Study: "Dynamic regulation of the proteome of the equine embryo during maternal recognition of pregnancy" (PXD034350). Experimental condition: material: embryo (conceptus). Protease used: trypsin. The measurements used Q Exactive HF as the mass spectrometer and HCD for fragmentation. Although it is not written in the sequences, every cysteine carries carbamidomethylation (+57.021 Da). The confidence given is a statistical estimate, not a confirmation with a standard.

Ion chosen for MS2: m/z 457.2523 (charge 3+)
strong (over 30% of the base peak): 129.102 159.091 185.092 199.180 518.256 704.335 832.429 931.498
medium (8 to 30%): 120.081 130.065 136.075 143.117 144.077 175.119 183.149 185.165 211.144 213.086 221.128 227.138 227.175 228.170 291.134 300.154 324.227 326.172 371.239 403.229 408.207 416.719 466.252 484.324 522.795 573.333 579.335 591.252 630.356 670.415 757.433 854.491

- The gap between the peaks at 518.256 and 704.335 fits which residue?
  That is a gap of 186.079, so it matches tryptophan (W) (residue mass 186.079).

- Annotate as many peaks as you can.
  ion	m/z
y_3	403.229
y_4	518.256
y_5	704.335
y_6	832.429
y_6 2+	416.719
y_7	931.498
y_7 2+	466.252
y_8 2+	522.795
y_9 2+	579.335
b_2	213.086
b_3	326.172
y_6-NH3 2+	408.207
a_2	185.092
PL-CO internal	183.149
LI-CO internal	199.180
PL internal	211.144
LI internal	227.175
VK internal	228.170
PLI internal	324.227
imm W	159.091

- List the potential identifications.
  DPLIVKWDRDL - confident

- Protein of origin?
  Beta-2-microglobulin (B2M, P30441), residues 108 to 118.

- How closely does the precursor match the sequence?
  Calc. m/z 457.2540, error -3.7 ppm.

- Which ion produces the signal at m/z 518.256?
  Peak m/z 518.256 -> y_4: the last 4 residues (DRDL), charge 1+.

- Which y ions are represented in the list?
  y3, y4, y5, y6, y7, y8 and y9.